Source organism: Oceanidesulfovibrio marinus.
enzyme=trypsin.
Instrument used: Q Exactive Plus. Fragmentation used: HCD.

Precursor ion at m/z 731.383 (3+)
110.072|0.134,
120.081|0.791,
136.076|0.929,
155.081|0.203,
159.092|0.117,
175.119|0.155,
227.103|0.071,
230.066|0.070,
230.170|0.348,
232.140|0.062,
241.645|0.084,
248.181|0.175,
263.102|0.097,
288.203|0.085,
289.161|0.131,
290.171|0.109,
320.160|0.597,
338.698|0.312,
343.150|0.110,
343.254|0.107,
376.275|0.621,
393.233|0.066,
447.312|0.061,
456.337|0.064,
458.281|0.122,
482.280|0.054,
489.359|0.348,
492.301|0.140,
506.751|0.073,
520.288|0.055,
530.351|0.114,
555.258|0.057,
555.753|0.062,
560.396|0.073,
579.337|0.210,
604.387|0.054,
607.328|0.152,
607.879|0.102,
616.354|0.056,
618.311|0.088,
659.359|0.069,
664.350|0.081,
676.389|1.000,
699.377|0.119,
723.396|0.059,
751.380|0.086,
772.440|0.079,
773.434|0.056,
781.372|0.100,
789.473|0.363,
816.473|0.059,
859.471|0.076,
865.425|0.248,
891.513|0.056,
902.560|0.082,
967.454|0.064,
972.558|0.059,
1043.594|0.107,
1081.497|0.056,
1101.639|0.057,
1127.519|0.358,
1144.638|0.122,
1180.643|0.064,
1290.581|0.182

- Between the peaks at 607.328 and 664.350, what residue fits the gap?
  Observed 57.022, residue mass 57.021, matched to glycine (G).

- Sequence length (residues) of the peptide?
  17 residues long.

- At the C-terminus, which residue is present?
  Arginine, written R.

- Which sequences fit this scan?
  1) [TMT6plex]-YVDGSNFDYILPPHIGR [confident]

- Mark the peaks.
  110.072 imm. H | 120.081 imm. F | 136.076 imm. Y | 175.119 y1 | 230.170 intact tag | 232.140 y2 | 241.645 y4²⁺ | 263.102 internal-FD | 290.171 y5²⁺ | 338.698 y6²⁺ | 393.233 b1 | 482.280 y4 | 492.301 b2 | 579.337 y5 | 607.328 b3 | 659.359 y6-NH3 | 664.350 b4 | 676.389 y6 | 751.380 b5 | 772.440 y7-NH3 | 789.473 y7 | 865.425 b6 | 902.560 y8 | 1127.519 b8 | 1180.643 y10 | 1290.581 b9

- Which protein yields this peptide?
  Flavin-dependent thymidylate synthase (thyX, A0A6P1ZKV8), residues 102 to 118.

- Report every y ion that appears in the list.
  y1, y2, y4, y5, y6, y7, y8 and y10.